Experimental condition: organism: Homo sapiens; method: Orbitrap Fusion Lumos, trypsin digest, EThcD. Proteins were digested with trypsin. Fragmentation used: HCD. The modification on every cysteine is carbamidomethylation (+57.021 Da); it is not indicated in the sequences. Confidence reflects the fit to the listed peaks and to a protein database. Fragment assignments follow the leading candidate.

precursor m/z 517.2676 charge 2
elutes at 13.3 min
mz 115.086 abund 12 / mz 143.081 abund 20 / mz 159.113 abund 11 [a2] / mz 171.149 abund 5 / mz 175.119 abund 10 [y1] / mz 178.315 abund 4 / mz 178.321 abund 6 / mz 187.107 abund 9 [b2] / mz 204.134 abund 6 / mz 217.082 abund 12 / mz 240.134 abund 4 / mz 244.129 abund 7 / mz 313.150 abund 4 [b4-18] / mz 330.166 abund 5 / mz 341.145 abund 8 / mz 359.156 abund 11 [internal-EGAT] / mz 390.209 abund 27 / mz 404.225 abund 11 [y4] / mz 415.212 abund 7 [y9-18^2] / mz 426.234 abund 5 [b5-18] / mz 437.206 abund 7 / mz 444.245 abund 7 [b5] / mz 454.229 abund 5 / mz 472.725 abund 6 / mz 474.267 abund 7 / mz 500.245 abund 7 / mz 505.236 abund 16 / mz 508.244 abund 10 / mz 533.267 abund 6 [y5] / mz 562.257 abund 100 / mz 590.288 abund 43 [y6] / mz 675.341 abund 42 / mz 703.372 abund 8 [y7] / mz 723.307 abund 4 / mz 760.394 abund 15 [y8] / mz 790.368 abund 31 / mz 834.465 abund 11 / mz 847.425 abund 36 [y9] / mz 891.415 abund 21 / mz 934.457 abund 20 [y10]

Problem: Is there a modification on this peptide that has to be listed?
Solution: No, nothing to report.

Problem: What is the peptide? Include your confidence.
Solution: VSSGLGEGATR 0.99

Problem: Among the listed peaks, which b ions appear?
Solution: b2 and b5.

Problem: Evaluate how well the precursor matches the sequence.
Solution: The deviation from the calculated m/z of 517.2673 is +0.6 ppm.

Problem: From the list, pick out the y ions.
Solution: y1, y4, y5, y6, y7, y8, y9 and y10.

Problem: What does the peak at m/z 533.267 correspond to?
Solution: m/z 533.267, ion y5, the last 5 residues (EGATR), charge 1+.